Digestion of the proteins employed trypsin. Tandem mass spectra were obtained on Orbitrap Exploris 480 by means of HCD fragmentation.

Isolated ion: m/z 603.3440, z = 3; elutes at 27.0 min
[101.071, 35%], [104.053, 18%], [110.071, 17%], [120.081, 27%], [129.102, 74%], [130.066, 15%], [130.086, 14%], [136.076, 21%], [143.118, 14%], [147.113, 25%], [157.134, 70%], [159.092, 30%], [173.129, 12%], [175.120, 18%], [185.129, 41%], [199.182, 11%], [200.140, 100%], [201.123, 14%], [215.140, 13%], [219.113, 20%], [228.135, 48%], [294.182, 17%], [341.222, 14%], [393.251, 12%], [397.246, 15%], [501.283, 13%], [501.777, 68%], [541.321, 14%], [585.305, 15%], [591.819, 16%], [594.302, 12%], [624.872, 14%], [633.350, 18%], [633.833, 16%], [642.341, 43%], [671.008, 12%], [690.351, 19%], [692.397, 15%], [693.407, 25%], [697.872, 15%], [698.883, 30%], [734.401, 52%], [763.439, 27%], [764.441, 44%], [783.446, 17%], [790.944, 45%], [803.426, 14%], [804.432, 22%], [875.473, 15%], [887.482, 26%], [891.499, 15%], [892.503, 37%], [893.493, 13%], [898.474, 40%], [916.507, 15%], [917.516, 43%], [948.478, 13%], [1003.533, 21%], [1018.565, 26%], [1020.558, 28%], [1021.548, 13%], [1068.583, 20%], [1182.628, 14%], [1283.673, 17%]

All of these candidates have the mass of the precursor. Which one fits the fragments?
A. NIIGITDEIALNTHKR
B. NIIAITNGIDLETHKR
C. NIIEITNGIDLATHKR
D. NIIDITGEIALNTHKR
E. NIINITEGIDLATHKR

B fits best. The number of matched b and y ions is 6 for A, 14 for B, 6 for C, 6 for D and 6 for E.

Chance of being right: 99%
Fragment assignments:
  110.071 H immonium
  175.120 y1
  200.140 a2
  228.135 b2
  341.222 b3
  541.321 y4
  591.819 y10^2
  633.833 y11-NH3^2
  642.341 y11^2
  698.883 y12^2
  734.401 y13^2
  783.446 y6
  790.944 y14^2
  898.474 y7
  1068.583 y9
  1182.628 y10
  1283.673 y11